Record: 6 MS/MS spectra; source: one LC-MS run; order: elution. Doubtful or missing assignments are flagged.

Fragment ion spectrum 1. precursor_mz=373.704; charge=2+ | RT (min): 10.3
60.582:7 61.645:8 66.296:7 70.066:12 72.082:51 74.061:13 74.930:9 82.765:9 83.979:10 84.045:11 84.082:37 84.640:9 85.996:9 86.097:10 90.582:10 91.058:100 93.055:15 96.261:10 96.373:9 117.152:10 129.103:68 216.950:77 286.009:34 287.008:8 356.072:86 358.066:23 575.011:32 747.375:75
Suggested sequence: no confident match
Precursor neutral mass: 745.393 Da

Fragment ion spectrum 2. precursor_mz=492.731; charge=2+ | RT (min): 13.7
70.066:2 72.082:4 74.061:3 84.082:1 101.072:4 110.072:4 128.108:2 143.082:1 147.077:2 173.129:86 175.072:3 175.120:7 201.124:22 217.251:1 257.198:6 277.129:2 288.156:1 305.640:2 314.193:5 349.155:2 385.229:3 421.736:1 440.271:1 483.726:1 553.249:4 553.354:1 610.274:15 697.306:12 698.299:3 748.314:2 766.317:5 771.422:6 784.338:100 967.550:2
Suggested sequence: no confident match
Precursor neutral mass: 983.447 Da

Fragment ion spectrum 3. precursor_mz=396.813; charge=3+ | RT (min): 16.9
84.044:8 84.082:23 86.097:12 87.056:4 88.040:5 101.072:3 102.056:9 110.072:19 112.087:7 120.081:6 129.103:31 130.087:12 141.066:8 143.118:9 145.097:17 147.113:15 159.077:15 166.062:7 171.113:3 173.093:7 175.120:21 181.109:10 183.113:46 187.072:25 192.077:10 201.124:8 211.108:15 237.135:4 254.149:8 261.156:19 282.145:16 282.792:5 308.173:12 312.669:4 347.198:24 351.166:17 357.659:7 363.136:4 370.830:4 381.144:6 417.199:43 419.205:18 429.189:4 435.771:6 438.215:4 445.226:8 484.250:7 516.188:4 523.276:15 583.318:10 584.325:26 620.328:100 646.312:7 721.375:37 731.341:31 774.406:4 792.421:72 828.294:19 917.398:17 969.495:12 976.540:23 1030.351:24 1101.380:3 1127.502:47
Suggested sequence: none found
Precursor neutral mass: 1187.417 Da

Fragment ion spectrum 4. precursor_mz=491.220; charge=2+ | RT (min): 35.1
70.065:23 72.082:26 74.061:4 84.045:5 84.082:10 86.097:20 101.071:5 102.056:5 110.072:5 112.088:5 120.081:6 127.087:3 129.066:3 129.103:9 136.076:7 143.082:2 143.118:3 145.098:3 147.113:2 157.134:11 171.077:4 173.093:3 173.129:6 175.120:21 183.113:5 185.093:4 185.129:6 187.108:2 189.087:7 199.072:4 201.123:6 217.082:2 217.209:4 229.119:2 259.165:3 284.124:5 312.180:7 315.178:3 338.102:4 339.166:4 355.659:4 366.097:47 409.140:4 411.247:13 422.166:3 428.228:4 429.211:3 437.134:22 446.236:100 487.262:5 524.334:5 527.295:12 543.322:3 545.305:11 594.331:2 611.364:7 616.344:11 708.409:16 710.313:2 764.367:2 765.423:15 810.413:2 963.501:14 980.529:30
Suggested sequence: no confident match
Precursor neutral mass: 980.425 Da

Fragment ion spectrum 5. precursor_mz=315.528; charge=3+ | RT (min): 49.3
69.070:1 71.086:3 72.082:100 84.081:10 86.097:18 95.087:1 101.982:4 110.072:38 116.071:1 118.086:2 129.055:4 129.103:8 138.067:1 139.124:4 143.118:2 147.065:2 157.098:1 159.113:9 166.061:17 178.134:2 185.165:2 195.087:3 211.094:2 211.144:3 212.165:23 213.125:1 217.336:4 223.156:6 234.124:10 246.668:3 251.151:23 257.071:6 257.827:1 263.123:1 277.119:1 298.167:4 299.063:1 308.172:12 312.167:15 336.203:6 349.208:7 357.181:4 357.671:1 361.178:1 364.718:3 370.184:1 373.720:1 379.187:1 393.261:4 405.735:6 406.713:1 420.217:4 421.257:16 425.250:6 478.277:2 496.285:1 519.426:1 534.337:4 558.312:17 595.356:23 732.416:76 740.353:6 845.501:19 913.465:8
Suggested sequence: VIHGIIHGV
ID confidence: high, 90%
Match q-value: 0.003
Protein: Meteorin (METRN, Q9UJH8)
Species: Homo sapiens
Precursor neutral mass: 943.562 Da
Labelled peaks: imm. V at 72.08; imm. L/I at 86.10; imm. H at 110.07; y1 at 118.09; y2-18 at 157.10; a2 at 185.17; internal-HG at 195.09; internal-IH-28 at 223.16; internal-IH at 251.15; internal-IHG at 308.17; y3 at 312.17; internal-IHGI at 421.26; y4 at 425.25; y6 at 595.36; y7 at 732.42; y8 at 845.50

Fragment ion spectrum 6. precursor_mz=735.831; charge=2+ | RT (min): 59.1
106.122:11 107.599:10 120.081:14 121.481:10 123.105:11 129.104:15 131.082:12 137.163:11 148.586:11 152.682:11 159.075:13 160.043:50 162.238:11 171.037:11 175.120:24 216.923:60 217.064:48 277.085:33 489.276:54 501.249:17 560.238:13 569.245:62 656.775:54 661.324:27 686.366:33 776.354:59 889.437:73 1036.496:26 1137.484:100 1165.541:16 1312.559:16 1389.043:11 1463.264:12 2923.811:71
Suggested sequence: SAM[Oxidation]EFLDGDGGSLR
ID confidence: very high, 99%
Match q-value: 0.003
Protein: Copine-3 (CPNE3, O75131)
Species: Homo sapiens
Precursor neutral mass: 1469.647 Da
Labelled peaks: imm. F at 120.08; a2 at 131.08; b2 at 159.08; y1 at 175.12; y5 at 489.28; y7 at 661.32; y8 at 776.35; y9 at 889.44; y10 at 1036.50; y11 at 1165.54; y12 at 1312.56

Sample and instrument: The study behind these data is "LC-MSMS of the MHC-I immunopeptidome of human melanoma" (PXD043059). Sample species: Homo sapiens. Experimental condition: extract: MHC class I immunoprecipitated peptides. No protease was added before measurement. The data come from orbitrap.